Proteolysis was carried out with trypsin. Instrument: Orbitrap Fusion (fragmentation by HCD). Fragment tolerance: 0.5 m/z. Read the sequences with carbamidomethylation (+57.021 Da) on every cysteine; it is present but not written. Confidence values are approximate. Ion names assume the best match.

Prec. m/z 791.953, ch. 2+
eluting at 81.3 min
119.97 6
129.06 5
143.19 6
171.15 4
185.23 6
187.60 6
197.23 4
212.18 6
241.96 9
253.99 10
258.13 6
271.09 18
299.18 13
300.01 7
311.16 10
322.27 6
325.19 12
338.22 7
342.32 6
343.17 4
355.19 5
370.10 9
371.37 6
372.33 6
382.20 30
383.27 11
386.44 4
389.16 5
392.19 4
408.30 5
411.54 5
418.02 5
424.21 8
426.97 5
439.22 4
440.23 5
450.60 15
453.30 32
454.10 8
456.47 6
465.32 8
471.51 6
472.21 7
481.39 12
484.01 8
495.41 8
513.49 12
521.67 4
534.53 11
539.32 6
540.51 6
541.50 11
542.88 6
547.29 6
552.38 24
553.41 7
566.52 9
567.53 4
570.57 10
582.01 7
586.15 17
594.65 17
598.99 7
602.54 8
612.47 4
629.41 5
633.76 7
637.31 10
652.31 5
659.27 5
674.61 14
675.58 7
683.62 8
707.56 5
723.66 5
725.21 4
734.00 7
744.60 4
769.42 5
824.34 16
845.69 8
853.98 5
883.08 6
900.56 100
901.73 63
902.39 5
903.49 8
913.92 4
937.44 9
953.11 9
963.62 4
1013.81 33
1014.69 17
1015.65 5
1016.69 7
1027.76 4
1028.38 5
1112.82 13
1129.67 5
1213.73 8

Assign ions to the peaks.
143.19  a2
171.15  b2
299.18  b4
322.27  y2
342.32  a5
453.30  b6-H2O
471.51  b6
552.38  b7-H2O
553.41  b7-H2O iso1
570.57  b7
674.61  y6
675.58  y6 iso1
683.62  b8
900.56  y8
901.73  y8 iso1
1013.81  y9
1014.69  y9 iso1
1112.82  y10
1213.73  y11

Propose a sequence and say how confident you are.
VAAGATVLPEPAAIFR
Estimated confidence: high, 99%

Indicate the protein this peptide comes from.
Uracil-DNA glycosylase (ung, B7KUA9), residues 41 to 56.

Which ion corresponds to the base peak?
At m/z 900.56 the ion is y8, which denotes the last 8 residues (PEPAAIFR), charge 1+.

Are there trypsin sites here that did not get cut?
It has none.